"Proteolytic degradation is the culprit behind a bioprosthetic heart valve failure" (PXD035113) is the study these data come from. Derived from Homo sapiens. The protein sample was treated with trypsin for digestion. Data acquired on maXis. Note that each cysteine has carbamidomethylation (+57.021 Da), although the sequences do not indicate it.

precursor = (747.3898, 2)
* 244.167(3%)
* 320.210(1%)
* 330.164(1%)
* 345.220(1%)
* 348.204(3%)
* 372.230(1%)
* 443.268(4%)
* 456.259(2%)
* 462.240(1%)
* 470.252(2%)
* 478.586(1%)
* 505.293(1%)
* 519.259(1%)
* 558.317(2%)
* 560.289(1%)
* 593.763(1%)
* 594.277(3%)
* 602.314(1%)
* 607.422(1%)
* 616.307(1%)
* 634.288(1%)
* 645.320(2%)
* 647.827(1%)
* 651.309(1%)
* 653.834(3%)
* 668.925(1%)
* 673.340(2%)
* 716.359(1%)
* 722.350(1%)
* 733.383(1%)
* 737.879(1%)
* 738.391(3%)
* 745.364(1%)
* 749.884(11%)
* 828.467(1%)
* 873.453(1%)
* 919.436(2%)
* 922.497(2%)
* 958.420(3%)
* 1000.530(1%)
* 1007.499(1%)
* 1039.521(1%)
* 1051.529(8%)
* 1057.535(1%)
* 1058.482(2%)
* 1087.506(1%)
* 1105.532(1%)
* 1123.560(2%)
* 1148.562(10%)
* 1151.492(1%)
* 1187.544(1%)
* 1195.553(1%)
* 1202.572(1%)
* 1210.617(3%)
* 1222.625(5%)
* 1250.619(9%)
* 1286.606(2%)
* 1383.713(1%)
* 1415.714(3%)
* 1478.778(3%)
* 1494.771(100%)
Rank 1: GLRQ(+0.98)GYFVEAQPK
Match confidence: tentative, 45%
Runners-up: none close
Peak assignments:
1250.619 b11
1051.529 b9
1222.625 a11
443.268 y4
244.167 y2
653.834 y11-NH3++
738.391 p-H2O++
456.259 b4
922.497 b8
330.164 b6-NH3++
372.230 y3
1105.532 b10-NH3